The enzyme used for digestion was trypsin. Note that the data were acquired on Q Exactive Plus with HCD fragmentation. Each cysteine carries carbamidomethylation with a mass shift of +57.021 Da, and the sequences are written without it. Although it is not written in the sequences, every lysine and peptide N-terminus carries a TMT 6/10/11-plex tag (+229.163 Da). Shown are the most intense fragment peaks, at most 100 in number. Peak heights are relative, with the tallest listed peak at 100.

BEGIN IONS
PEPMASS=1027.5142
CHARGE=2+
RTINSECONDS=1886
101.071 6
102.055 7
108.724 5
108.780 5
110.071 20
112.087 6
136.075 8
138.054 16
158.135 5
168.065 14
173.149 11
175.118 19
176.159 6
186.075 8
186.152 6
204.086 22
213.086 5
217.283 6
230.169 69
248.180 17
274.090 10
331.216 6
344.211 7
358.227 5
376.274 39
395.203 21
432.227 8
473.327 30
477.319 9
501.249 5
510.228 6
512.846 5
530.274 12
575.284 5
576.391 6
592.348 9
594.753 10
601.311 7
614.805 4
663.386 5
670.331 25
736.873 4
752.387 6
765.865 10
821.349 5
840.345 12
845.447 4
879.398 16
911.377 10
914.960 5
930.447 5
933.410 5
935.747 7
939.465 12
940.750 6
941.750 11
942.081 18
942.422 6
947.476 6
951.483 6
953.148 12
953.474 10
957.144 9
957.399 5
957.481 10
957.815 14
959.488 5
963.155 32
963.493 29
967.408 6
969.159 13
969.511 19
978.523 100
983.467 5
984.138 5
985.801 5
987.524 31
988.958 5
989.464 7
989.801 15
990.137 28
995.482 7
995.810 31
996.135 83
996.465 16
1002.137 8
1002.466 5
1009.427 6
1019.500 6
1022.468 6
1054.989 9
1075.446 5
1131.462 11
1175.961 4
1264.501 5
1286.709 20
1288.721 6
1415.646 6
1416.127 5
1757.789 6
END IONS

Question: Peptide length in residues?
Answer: Peptide length = 15 residues.

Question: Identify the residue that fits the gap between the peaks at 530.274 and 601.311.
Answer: Spacing 71.037 -> alanine (A), residue mass 71.037.

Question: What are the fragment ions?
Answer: immonium E at 102.055, intact tag at 230.169, b1 at 344.211, y1 at 376.274, b3 at 530.274, y3 at 592.348, b4 at 601.311, y4 at 663.386, b5-98 at 670.331, y6-18 at 845.447, prec-98^2 at 978.523, y10 at 1286.709

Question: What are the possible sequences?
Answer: {"NGEAS(+79.97)PINVEAASEK": "99%"}

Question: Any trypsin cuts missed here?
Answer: Zero.

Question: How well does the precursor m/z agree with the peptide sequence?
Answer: The error is +0.2 ppm, given a calculated m/z of 1027.5140.

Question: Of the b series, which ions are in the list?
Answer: b1, b3 and b4.

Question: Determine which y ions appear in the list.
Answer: y1, y3, y4 and y10.